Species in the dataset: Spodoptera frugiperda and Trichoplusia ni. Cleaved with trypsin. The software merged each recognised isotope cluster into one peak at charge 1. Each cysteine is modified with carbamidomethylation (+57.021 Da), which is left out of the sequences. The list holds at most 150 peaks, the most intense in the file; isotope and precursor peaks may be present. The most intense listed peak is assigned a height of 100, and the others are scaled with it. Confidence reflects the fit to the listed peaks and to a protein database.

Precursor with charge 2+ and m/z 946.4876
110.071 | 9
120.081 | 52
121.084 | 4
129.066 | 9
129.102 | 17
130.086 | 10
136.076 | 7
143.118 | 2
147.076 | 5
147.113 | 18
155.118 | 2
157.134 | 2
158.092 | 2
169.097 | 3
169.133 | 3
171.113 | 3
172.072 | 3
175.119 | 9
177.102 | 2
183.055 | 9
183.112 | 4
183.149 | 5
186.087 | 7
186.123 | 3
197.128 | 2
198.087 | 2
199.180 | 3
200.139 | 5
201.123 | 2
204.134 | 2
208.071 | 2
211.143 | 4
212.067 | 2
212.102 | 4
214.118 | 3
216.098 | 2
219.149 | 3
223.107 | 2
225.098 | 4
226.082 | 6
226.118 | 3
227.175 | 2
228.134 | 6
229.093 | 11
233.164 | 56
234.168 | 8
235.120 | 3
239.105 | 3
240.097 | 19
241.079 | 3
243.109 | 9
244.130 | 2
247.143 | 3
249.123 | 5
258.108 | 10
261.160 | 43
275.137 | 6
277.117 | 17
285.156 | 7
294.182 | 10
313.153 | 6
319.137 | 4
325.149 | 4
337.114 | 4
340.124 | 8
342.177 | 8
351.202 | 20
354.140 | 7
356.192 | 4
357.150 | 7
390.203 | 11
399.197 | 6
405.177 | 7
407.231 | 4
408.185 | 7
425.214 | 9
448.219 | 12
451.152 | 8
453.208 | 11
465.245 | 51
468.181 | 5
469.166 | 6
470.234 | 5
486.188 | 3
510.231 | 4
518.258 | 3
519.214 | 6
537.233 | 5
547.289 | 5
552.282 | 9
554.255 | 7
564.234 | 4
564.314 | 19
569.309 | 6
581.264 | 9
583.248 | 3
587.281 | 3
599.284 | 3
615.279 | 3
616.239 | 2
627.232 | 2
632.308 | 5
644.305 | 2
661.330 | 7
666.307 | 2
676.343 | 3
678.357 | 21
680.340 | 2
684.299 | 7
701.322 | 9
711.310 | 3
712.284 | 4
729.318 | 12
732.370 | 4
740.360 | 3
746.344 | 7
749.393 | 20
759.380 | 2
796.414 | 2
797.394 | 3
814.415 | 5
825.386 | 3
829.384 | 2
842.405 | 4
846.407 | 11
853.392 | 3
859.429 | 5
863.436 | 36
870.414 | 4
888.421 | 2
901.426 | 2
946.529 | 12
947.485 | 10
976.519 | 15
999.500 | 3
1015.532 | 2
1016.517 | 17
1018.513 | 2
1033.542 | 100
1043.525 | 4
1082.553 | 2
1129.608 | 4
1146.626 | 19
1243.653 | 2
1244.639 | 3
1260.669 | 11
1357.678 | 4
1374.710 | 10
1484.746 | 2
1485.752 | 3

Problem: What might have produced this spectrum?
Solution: LFEQNNIGLNANVNGFK
Confidence in the match: 99%

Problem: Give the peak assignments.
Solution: [(147.11, "y1+"), (294.18, "y2+"), (351.20, "y3+"), (465.25, "y4+"), (564.31, "y5+"), (678.36, "y6+"), (749.39, "y7+"), (863.44, "y8+"), (976.52, "y9+"), (1033.54, "y10+"), (1146.63, "y11+"), (1260.67, "y12+"), (1374.71, "y13+"), (261.16, "b2+"), (390.20, "b3+"), (518.26, "b4+"), (632.31, "b5+"), (746.34, "b6+"), (859.43, "b7+"), (129.10, "y1-H2O+"), (130.09, "y1-NH3+"), (448.22, "y4-NH3+"), (547.29, "y5-NH3+"), (661.33, "y6-NH3+"), (732.37, "y7-NH3+"), (846.41, "y8-NH3+"), (1016.52, "y10-NH3+"), (1129.61, "y11-NH3+"), (1243.65, "y12-NH3+"), (1357.68, "y13-NH3+"), (1485.75, "y14-NH3+"), (615.28, "b5-NH3+"), (729.32, "b6-NH3+"), (842.41, "b7-NH3+"), (233.16, "a2+"), (143.12, "internal IG-CO"), (158.09, "internal NA-CO"), (171.11, "internal IG"), (172.07, "internal NG"), (186.09, "internal NA"), (186.12, "internal NV-CO"), (200.14, "internal NI-CO"), (214.12, "internal NV"), (228.13, "internal NI"), (229.09, "internal NN"), (240.10, "internal EQ-H2O"), (243.11, "internal QN"), (249.12, "internal FE-CO"), (258.11, "internal EQ"), (277.12, "internal FE"), (285.16, "internal NIG"), (342.18, "internal NNI"), (356.19, "internal GLNA"), (357.15, "internal QNN"), (399.20, "internal NNIG"), (405.18, "internal FEQ"), (470.23, "internal QNNI"), (120.08, "immonium F"), (121.08, "immonium F isotope"), (234.17, "a2+ isotope")]

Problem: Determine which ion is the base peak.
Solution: What appears at m/z 1033.542 is y10+, namely the last 10 residues (GLNANVNGFK), charge 1+.

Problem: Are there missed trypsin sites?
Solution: No site was missed.